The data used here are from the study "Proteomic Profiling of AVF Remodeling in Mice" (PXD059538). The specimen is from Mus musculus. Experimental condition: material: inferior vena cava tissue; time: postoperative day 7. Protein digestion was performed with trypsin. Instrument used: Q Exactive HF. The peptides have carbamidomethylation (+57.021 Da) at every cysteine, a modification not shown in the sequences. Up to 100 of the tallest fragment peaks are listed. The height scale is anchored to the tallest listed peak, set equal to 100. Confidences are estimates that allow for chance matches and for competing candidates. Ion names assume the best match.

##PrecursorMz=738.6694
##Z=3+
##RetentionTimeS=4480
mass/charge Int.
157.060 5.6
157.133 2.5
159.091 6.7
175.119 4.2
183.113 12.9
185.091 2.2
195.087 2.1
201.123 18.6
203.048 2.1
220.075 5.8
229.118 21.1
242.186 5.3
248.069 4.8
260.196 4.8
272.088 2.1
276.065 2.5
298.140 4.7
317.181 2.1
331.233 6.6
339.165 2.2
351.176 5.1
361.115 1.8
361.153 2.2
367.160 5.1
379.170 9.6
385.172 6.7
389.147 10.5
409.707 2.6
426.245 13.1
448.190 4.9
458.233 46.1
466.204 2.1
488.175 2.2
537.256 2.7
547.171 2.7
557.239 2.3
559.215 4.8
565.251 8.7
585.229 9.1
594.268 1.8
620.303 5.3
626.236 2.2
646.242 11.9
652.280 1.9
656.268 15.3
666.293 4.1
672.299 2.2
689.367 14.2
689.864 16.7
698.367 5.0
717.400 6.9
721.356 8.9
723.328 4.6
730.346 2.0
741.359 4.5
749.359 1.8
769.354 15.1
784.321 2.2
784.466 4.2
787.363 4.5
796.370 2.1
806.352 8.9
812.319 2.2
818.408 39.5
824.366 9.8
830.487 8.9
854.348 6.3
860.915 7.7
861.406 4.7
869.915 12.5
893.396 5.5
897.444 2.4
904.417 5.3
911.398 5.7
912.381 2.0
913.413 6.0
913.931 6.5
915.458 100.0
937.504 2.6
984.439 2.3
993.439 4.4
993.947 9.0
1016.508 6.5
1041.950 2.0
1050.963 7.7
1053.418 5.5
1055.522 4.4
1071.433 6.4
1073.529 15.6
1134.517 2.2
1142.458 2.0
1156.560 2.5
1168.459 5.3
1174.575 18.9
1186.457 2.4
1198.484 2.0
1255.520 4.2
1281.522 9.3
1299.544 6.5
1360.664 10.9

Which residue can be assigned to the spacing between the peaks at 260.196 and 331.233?
Difference 71.037, in line with alanine (A) (residue mass 71.037).

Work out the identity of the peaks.
260.20: y2
331.23: y3
620.30: y5
721.36: y6
818.41: y7
409.71: y7 2+
915.46: y8
458.23: y8 2+
1016.51: y9
1073.53: y10
1174.58: y11
1360.66: y12
749.36: y13 2+
869.92: y16 2+
993.44: y18 2+
1050.96: y19 2+
229.12: b2
389.15: b3
854.35: b8
1198.48: b11
1299.54: b12
242.19: y2-H2O
897.44: y8-H2O
1055.52: y10-H2O
1156.56: y11-H2O
769.35: y14-NH3 2+
860.92: y16-H2O 2+
861.41: y16-NH3 2+
904.42: y17-H2O 2+
984.44: y18-H2O 2+
1041.95: y19-H2O 2+
1281.52: b12-H2O
201.12: a2
361.15: a3
185.09: int SP
195.09: int GH
220.08: int CS-CO
248.07: int CS
276.07: int DC
361.12: int CEA
379.17: int PSGH
559.22: int PTCEA
565.25: int PSGHW
585.23: int PPTCE
656.27: int PPTCEA
672.30: int PTCEAI
159.09: immonium W
993.95: y18 2+ 13C

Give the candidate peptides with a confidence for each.
  LDCSPSGHWTGTPPTCEAIK - 0.99